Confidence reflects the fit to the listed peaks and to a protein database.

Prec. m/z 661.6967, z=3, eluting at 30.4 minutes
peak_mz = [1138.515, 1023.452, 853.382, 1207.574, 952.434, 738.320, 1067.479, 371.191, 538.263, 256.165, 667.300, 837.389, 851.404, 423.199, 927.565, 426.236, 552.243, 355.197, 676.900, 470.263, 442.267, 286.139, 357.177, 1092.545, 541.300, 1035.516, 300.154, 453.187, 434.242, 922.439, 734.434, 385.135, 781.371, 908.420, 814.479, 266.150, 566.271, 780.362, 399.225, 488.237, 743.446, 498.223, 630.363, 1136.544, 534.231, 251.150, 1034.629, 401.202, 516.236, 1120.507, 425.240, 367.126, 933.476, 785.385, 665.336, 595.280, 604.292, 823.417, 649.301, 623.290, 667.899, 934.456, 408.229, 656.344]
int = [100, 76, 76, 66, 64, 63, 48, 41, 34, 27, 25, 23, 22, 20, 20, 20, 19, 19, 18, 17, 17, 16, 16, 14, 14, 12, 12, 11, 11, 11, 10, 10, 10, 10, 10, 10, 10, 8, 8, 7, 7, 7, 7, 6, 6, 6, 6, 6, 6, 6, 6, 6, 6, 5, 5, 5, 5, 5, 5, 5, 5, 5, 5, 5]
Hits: {"EADSLPPAPAPVLALPEKAP": 0.60}
Observed mass: 1982.068 Da
Fragment ions:
mz,ion
426.24,y4-H2O
676.90,y14-H2O++
541.30,y5
734.43,y15++
385.14,b4-H2O
781.37,b8
488.24,a5
498.22,b5-H2O
1034.63,y10
516.24,b5
595.28,b6-H2O

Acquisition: Species of origin: Myxococcus xanthus. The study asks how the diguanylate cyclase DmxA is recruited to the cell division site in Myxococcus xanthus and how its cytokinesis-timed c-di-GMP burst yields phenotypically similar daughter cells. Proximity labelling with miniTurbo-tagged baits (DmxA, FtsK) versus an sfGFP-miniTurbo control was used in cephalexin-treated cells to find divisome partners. Protein cleavage by trypsin. The instrument in this experiment was Orbitrap Exploris 480; ions were fragmented by HCD.